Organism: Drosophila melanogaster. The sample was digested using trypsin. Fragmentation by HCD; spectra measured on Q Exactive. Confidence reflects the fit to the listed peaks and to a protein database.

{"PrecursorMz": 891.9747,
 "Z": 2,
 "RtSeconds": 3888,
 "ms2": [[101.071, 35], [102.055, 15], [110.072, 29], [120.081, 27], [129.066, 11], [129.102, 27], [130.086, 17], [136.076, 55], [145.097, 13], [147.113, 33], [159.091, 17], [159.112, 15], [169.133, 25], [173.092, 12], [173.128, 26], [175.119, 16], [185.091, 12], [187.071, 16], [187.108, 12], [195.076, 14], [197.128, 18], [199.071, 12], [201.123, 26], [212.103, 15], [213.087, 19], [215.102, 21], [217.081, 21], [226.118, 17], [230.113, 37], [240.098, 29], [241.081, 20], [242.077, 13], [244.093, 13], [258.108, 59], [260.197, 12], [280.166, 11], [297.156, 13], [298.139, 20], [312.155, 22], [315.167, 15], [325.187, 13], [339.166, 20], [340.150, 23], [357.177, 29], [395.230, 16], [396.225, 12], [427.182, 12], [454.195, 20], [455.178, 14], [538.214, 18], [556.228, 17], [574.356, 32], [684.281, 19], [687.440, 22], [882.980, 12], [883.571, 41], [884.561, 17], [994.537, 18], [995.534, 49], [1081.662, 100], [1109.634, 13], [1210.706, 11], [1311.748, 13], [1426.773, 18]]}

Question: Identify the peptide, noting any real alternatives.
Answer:
* QEVDTEPTPVLSNLIK (very high, 99%)

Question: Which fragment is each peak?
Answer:
147.113  y(1) +K
260.197  y(2) +I
574.356  y(5) +SNL
687.440  y(6) +L
883.571  y(8) +PV
1081.662  y(10) +PT
1210.706  y(11) +E
1311.748  y(12) +T
1426.773  y(13) +D
258.108  b(2) +QE
357.177  b(3) +V
129.102  y(1)-H2O
130.086  y(1)-NH3
240.098  b(2)-H2O
241.081  b(2)-NH3
339.166  b(3)-H2O
340.150  b(3)-NH3
454.195  b(4)-H2O
455.178  b(4)-NH3
556.228  b(5)-NH3
684.281  b(6)-H2O
101.071  a(1)
230.113  a(2)
882.980  precursor-H2O++
169.133  int. PV-CO
173.128  int. LS-CO
187.108  int. VD-CO
197.128  int. PV
199.071  int. DT-H2O
201.123  int. LS
215.102  int. VD
217.081  int. DT
297.156  int. LSN-H2O
315.167  int. LSN
395.230  int. PTPV
102.055  imm(E)